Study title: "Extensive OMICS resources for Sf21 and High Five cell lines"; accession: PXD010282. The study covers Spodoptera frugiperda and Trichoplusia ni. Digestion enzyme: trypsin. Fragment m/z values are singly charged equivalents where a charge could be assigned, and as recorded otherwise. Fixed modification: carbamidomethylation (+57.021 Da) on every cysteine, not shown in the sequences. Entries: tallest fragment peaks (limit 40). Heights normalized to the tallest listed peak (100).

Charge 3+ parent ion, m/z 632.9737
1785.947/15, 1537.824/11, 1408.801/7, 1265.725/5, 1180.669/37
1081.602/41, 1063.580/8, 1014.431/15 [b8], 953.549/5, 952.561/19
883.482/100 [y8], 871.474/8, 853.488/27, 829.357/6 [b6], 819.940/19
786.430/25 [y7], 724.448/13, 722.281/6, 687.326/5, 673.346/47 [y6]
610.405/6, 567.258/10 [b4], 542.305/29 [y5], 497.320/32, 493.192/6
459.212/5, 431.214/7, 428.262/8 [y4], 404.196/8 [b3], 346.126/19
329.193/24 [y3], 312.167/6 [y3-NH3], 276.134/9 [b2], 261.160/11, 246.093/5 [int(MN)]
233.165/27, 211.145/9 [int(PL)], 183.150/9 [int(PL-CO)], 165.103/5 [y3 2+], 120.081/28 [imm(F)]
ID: FQQYFDNAPLMNVPGR, 99%
Molecular formula: C86H125N23O24S
Calculated mass: 1895.8989 Da
Mass error: +0.2 ppm
Explained intensity: 50%
Bonds covered: 10 of 15